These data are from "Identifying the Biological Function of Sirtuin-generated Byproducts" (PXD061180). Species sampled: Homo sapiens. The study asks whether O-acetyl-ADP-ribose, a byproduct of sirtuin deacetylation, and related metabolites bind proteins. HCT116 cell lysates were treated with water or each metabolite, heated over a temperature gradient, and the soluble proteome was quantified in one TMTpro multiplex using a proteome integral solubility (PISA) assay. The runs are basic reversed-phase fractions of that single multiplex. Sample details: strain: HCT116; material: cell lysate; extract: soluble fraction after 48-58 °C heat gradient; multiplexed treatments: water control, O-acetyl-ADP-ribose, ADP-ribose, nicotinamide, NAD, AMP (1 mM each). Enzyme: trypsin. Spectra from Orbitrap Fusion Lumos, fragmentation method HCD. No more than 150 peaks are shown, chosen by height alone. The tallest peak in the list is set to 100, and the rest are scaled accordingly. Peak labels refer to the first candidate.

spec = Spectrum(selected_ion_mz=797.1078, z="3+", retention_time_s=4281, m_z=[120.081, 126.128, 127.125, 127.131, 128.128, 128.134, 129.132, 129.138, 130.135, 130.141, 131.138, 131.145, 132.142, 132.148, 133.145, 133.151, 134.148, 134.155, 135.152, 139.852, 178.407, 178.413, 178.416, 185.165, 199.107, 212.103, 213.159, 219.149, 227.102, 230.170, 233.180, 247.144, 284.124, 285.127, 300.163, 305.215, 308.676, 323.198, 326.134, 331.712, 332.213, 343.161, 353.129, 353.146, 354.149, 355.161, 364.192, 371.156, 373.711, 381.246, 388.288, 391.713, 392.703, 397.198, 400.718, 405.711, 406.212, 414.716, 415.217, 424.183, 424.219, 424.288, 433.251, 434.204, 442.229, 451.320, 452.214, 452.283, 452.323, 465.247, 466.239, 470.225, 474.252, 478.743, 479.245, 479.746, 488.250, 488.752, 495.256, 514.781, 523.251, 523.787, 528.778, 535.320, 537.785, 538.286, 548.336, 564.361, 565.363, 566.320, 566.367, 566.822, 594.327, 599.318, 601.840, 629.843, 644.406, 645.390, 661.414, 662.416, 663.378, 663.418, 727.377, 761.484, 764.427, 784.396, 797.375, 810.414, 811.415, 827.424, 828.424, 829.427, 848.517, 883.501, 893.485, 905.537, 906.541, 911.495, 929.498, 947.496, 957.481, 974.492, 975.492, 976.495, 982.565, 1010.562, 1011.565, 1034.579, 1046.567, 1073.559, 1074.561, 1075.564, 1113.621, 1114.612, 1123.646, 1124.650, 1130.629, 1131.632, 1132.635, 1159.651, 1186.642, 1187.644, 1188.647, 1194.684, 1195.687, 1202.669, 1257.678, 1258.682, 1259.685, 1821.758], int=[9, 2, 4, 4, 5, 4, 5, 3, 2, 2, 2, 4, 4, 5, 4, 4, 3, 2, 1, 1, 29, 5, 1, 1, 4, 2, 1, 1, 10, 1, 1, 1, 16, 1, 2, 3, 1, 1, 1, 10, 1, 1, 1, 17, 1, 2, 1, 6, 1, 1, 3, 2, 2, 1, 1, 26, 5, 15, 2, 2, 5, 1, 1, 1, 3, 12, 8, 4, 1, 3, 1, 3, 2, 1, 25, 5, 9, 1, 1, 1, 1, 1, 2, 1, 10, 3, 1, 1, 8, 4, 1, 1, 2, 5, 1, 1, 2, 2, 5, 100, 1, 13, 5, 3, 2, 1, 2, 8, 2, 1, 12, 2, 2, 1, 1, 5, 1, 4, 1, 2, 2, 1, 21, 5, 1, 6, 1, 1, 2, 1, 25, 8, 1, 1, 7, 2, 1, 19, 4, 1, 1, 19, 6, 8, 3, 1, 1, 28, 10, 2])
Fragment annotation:
120.081	Imm-F
126.128	reporter ion
127.125	reporter ion
127.131	reporter ion
128.128	reporter ion
128.134	reporter ion
129.132	reporter ion
129.138	reporter ion
130.135	reporter ion
130.141	reporter ion
131.138	reporter ion
131.145	reporter ion
132.142	reporter ion
132.148	reporter ion
133.145	reporter ion
133.151	reporter ion
134.148	reporter ion
134.155	reporter ion
135.152	reporter ion
185.165	internal-VL-CO
199.107	internal-PE-CO
212.103	internal-PN
213.159	internal-VL
219.149	internal-FV-CO
227.102	internal-PE
247.144	internal-FV
284.124	internal-PEG
285.127	internal-PEG 13C
305.215	cleaved tag
323.198	y3-NH3^2
331.712	y3^2
332.213	y3^2 13C
355.161	internal-APEG
371.156	internal-PEGS
381.246	y4^2
424.288	a1
451.320	y1
452.283	b1
452.323	y1 13C
470.225	internal-PEGSV
535.320	b2-CH4SO
548.336	y2-NH3
565.363	y2
566.320	y8^2
566.367	y2 13C
566.822	y8^2 13C
599.318	b2
601.840	y9^2
644.406	y3-H2O
645.390	y3-NH3
662.416	y3
663.378	b3-CH4SO
663.418	y3 13C
727.377	b3
761.484	y4
764.427	b4-CH4SO
810.414	b4-H2O
811.415	b4-H2O 13C
828.424	b4
829.427	b4 13C
848.517	y5
905.537	y6
906.541	y6 13C
911.495	b5-CH4SO
947.496	a5
957.481	b5-H2O
975.492	b5
976.495	b5 13C
1010.562	b6-CH4SO
1011.565	b6-CH4SO 13C
1034.579	y7
1046.567	a6
1074.561	b6
1075.564	b6 13C
1113.621	y8-H2O
1123.646	b7-CH4SO
1124.650	b7-CH4SO 13C
1131.632	y8
1132.635	y8 13C
1159.651	a7
1187.644	b7
1188.647	b7 13C
1194.684	b8-CH4SO
1195.687	b8-CH4SO 13C
1202.669	y9
1258.682	b8
1259.685	b8 13C
Potential peptides: {"[TMTpro]-FM[Oxidation]QTFVLAPEGSVPNK[TMTpro]": "99%"}
Chemical formula: C97[13C]14H175N21[15N]4O30S | Calculated monoisotopic mass: 2388.3008 Da | Precursor mass error: +0.3 ppm | Bond coverage: 15 of 15 | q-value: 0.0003 | Organism: Homo sapiens | Precursor neutral mass: 2388.302 Da